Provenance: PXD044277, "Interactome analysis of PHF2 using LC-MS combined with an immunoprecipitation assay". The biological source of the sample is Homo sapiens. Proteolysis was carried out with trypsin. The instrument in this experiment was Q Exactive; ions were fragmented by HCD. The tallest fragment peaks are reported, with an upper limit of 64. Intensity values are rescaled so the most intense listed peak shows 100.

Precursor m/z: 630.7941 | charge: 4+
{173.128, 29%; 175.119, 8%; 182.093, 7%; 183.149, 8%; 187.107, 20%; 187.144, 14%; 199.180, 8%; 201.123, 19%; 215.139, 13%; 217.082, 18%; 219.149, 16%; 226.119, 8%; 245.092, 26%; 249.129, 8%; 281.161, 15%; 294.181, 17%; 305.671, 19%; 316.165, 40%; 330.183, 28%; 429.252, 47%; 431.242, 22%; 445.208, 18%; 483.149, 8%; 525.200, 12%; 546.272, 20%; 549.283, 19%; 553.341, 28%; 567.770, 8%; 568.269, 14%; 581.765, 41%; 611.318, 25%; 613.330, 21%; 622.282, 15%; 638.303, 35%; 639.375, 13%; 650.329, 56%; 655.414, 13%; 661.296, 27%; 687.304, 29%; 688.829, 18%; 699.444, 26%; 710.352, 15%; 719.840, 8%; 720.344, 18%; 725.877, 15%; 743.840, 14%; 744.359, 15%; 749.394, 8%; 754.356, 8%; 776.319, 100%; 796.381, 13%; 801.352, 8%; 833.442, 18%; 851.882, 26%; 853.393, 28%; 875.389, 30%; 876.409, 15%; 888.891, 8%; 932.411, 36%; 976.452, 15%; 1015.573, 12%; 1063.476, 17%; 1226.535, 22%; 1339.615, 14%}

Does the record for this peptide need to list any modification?
Yes, it is modified: cyclisation to pyroglutamate on the N-terminus.

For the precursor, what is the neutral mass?
By the relation M = (m/z − 1.00728) × 4, M is 2519.147 Da.

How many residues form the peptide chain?
A total of 22 residues.

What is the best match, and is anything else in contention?
- (pyro)-QAVDFLSNEGHIYSTVDDDHFK [90%]

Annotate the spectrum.
294.181 y_2+, 431.242 y_3+, 483.149 internal-DDDH, 546.272 y_4+, 661.296 y_5+, 720.344 b_13-H2O++, 744.359 b_7+, 776.319 y_6+, 875.389 y_7+, 888.891 y_15++, 932.411 y_16++, 976.452 y_8+, 1063.476 y_9+, 1226.535 y_10+, 1339.615 y_11+

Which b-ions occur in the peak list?
b7.